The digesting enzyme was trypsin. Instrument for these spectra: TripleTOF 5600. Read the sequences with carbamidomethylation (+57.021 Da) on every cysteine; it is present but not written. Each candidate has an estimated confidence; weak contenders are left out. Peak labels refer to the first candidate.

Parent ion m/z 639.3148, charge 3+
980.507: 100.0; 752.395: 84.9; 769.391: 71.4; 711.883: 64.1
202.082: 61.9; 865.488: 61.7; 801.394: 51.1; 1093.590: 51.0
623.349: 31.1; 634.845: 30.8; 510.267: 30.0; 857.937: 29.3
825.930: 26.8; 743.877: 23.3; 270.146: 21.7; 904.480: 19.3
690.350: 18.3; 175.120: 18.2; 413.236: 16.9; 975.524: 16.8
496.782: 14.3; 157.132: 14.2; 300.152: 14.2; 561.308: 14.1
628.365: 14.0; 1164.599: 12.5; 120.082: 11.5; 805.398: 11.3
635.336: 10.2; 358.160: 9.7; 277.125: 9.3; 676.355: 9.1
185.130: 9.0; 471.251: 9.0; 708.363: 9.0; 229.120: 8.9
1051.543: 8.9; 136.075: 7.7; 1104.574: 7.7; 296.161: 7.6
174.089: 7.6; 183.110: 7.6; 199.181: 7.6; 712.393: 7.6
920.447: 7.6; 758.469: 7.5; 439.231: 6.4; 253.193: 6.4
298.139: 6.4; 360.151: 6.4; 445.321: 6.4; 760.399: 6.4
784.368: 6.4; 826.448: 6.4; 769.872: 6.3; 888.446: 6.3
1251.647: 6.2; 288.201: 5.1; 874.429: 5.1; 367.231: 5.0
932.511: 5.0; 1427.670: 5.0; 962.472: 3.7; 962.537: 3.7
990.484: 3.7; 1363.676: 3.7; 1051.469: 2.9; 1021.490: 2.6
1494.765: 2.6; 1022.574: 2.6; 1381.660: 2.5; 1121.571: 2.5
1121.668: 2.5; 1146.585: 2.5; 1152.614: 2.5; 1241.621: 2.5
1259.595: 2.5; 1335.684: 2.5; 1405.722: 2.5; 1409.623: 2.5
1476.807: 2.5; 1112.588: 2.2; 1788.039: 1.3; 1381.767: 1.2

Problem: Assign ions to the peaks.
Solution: y(1) at 175.120, y(6) at 758.469, y(8)++ at 496.782, y(9)++ at 561.308, y(10)++ at 634.845, y(11)++ at 708.363, y(12)++ at 743.877, y(13)++ at 801.394, y(14)++ at 857.937, b(2) at 202.082, y(9)-NH3 at 1104.574, y(10)-NH3 at 1251.647, y(12)-CH4SO++ at 711.883, y(13)-CH4SO++ at 769.391, b(3)-NH3 at 298.139, a(2) at 174.089, imm(F) at 120.082, imm(Y) at 136.075

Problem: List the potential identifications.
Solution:
#1 SNIDAM(ox)FEAYISNLRR | near certain, 99%